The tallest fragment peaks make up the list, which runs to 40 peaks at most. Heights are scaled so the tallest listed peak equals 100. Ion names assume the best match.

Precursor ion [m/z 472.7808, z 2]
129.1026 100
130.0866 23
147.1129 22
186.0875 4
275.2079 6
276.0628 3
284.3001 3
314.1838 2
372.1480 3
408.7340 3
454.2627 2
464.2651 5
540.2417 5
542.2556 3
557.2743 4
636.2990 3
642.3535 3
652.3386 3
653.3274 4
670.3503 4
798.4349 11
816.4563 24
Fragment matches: y1 at 147.1129, y2 at 275.2079, y7 at 816.4563, y7++ at 408.7340, b3 at 314.1838, b5 at 557.2743, b6 at 670.3503, b7 at 798.4349, y1-H2O at 129.1026, y1-NH3 at 130.0866, b5-NH3 at 540.2417, b6-H2O at 652.3386, b6-NH3 at 653.3274, a6 at 642.3535, precursor-NH3++ at 464.2651, int. GQ at 186.0875
Peptide call: KGQENLKK, 99%
Molecular formula: C40H73N13O13
Theoretical neutral mass: 943.5451 Da
Intensity explained: 93%
Bonds covered: 5 of 7
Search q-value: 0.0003
Precursor neutral mass: 943.547 Da

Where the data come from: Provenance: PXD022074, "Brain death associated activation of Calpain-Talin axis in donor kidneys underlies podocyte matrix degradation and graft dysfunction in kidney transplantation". Species: Homo sapiens. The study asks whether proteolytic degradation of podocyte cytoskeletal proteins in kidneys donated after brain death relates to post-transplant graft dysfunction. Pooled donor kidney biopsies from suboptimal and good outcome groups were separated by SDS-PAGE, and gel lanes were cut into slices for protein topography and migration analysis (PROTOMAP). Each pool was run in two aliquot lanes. Sample details: run type: fraction series; material: kidney cortex biopsy, pooled; fraction: gel slice 08. Digestion enzyme: trypsin. The instrument used was Q Exactive HF.